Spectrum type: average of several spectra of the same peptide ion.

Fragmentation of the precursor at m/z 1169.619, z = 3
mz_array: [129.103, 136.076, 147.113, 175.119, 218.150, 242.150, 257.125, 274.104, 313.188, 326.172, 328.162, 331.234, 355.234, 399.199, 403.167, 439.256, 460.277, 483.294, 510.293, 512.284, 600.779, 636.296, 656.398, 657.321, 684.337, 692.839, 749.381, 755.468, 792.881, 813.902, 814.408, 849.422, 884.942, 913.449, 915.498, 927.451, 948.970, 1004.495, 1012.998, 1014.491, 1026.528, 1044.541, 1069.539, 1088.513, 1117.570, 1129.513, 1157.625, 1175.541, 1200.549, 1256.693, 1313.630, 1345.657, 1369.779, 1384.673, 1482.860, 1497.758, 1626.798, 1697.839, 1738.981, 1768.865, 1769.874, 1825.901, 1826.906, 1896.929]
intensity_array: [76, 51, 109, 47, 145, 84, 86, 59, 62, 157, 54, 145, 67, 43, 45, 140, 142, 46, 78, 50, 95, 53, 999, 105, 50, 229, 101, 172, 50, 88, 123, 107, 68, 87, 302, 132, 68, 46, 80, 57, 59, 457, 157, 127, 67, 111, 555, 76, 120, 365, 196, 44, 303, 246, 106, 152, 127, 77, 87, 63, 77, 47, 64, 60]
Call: GDEAGDRLLSDALALEAAGAQLLVLEC[Carbamidomethyl]VPVELAK - 99%
Monoisotopic mass: 3505.8338 Da
Explained intensity: 92%
Fragment matches: [(656.40, "y6"), (1157.63, "y10"), (1044.54, "y9"), (1256.69, "y11"), (1369.78, "y12"), (915.50, "y8"), (1384.67, "b14"), (692.84, "b14 2+"), (1313.63, "b13"), (755.47, "y7"), (326.17, "internal-PVE"), (1069.54, "b22 2+"), (1497.76, "b15"), (218.15, "y2"), (331.23, "y3"), (460.28, "y4"), (439.26, "internal-PVEL"), (927.45, "b9"), (1626.80, "b16"), (814.41, "b16 2+ M+1"), (1200.55, "b12"), (1129.51, "b11"), (147.11, "y1"), (849.42, "b17 2+"), (1482.86, "y13"), (657.32, "b13 2+"), (749.38, "b15 2+"), (600.78, "b12 2+"), (813.90, "b16 2+"), (1738.98, "y16"), (913.45, "b19 2+"), (257.13, "internal-GAQ"), (242.15, "internal-QL"), (1013.00, "b21 2+"), (510.29, "internal-PVELA"), (1697.84, "b17"), (1769.87, "b18 M+1"), (129.10, "y1-H2O"), (884.94, "b18 2+"), (948.97, "b20 2+"), (355.23, "internal-QLL"), (1117.57, "b23-NH3 2+"), (1826.91, "b19 M+1"), (1768.87, "b18"), (313.19, "internal-AQL"), (1896.93, "b20"), (274.10, "a3"), (1026.53, "y9-H2O"), (1014.49, "b10"), (328.16, "internal-AGAQ"), (1825.90, "b19"), (1004.50, "b21-NH3 2+"), (403.17, "internal-LEC[Carbamidomethyl]")]

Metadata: The origin of the sample is Escherichia coli. Frag. method: HCD.